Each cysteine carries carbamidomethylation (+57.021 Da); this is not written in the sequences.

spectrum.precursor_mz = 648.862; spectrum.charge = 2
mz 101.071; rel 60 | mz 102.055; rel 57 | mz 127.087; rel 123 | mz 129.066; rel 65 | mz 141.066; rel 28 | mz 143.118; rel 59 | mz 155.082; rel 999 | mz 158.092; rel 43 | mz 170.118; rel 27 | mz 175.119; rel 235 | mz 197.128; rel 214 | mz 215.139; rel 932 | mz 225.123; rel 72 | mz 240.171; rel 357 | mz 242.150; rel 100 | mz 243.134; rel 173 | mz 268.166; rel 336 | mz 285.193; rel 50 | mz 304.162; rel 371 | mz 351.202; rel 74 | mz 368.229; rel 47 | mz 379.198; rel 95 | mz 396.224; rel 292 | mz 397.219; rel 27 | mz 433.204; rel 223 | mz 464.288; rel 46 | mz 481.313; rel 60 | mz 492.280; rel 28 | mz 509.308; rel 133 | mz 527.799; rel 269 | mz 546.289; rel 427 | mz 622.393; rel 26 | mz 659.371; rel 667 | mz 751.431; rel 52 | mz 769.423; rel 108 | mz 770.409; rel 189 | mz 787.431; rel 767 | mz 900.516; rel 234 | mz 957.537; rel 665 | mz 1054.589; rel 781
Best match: ELPGIQLLEER - low / ELPGLQLLEER - low
These differ only by I and L, which have the same mass.
Observed mass: 1295.709 Da
Interpreted peaks for the first candidate: 155.082 internal PG, 215.139 a2, 1054.589 y9, 787.431 y6, 659.371 y5, 957.537 y8, 546.289 y4, 304.162 y2, 268.166 internal LPG, 396.224 internal PGIQ, 527.799 y9++, 175.119 y1, 900.516 y7, 433.204 y3, 770.409 y6-NH3, 243.134 b2, 509.308 internal PGIQL, 127.087 internal PG-CO, 769.423 y6-H2O, 242.150 internal IQ, 379.198 b4-H2O, 225.123 b2-H2O, 101.071 imm Q, 102.055 a1, 751.431 b7, 158.092 y1-NH3, 492.280 b5-H2O, 622.393 internal PGIQLL

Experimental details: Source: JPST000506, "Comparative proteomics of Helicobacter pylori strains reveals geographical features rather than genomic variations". Experimental condition: organism: Helicobacter pylori. Proteins were proteolysed with trypsin.